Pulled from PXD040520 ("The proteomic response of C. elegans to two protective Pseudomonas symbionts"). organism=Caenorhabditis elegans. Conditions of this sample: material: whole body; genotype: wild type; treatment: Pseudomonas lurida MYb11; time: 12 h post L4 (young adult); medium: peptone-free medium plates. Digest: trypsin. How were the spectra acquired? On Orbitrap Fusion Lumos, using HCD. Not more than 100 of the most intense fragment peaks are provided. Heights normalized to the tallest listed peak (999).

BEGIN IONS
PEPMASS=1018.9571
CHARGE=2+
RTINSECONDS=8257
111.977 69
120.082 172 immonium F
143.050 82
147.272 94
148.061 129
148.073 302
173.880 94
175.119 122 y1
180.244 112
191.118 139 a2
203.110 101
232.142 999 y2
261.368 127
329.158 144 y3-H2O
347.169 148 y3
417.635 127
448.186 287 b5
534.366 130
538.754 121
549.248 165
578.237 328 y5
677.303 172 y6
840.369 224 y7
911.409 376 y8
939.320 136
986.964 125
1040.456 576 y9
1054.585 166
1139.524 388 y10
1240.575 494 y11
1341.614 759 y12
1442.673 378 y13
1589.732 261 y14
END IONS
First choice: FAGGDFTTTVEAYVAC[Carbamidomethyl]N[Deamidated]GR - 99%
Formula: C88H129N23O31S
Calculated monoisotopic mass: 2035.8946 Da
Taxon: Caenorhabditis elegans
Neutral mass: 2035.900 Da